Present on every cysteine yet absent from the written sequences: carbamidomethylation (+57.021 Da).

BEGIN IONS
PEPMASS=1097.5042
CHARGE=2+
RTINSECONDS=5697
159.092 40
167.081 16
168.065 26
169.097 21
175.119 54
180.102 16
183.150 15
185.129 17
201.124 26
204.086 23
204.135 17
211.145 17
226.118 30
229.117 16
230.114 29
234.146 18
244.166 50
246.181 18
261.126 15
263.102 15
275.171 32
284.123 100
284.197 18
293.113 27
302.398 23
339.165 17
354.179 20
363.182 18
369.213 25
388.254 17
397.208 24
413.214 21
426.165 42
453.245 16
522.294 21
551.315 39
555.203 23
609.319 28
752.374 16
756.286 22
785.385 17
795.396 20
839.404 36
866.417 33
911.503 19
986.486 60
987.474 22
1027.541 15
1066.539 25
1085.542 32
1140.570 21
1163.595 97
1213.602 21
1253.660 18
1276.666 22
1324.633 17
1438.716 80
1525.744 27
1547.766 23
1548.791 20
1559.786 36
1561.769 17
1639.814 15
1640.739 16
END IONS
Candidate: (fo)-AYYENSPQQVFSTEFEVK
Posterior probability: 90%
Modified residues: formylation on the N-terminus | Matched intensity: 28% | Bonds covered: 12 of 17 | Protein's organism: Homo sapiens | Residues the ladder does not order: A1-Y2, P7-Q8, T13-E14, F15-E16, V17-K18
Ion assignments: 246.18 y2, 263.10 b2, 354.18 int PQQ, 426.17 b3, 453.25 int PQQV, 522.29 y4, 555.20 b4, 752.37 y6, 756.29 b6, 839.40 y7, 986.49 y8, 1085.54 y9, 1213.60 y10, 1324.63 y11-NH3, 1438.72 y12, 1525.74 y13, 1639.81 y14

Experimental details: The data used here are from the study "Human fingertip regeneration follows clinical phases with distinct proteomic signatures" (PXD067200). Organism(s): Homo sapiens. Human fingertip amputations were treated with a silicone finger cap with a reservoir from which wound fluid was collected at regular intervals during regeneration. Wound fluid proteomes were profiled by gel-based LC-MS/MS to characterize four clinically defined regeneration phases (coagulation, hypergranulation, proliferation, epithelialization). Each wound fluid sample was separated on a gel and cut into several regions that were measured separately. Sample conditions: material: wound fluid; clinical group: fingertip amputation wound; treatment: silicone finger cap. Proteolysis: trypsin. MS instrument: Q Exactive HF.